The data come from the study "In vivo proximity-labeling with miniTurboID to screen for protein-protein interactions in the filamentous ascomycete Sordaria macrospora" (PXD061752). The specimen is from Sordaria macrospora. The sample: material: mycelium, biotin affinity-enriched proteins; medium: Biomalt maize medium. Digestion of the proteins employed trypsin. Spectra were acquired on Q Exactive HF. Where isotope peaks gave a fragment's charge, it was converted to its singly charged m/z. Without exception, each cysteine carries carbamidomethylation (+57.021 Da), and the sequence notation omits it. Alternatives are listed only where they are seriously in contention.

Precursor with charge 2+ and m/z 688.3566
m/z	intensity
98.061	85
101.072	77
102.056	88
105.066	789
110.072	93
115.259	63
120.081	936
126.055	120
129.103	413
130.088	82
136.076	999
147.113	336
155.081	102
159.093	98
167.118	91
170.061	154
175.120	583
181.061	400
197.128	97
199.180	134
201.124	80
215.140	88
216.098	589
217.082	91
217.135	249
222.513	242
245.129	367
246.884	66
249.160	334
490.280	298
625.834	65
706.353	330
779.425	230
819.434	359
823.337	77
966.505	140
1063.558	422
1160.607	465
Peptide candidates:
* SQPPFLTDMALR, probability 0.99
Bonds covered: 7 of 11
Protein match: Trehalase (SMACR_04377, A0A8S8ZK28)
Protein positions: 341-352
Protein's organism: Sordaria macrospora
Residues the ladder does not order: S1-Q2, T7-D8, M9-L11
Annotation:
y1	175.12
y4	490.28
y6	706.35
y7	819.43
y8	966.51
y9	1063.56
y10	1160.61
b2	216.10
int. LT-H2O	197.13
int. LT	215.14
int. TD	217.08
int. PF-CO	217.14
int. PF	245.13
Q immonium	101.07
F immonium	120.08